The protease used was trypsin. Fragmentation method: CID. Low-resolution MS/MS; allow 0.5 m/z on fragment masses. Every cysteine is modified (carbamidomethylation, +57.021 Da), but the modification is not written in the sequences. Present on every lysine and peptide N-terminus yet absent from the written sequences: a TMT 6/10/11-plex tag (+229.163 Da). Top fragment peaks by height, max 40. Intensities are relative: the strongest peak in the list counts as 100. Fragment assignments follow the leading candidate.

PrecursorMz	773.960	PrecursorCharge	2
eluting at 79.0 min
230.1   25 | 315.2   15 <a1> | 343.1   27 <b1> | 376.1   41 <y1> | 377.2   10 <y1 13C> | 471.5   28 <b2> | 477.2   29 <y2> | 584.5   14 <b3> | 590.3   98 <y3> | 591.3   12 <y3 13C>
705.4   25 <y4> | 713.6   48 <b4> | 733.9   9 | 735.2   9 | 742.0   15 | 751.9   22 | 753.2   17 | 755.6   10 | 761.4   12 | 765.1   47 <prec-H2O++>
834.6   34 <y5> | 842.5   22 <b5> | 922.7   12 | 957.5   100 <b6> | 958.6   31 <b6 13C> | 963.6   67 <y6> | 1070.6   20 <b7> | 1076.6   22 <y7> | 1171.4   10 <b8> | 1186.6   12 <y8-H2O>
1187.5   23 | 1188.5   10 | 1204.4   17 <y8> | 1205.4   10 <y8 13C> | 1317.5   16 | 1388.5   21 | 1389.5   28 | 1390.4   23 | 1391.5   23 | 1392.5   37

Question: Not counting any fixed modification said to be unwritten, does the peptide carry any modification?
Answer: No, there is none to report.

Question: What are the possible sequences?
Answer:
* IQLEEDITK, 99%

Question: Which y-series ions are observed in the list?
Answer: y1, y2, y3, y4, y5, y6, y7 and y8.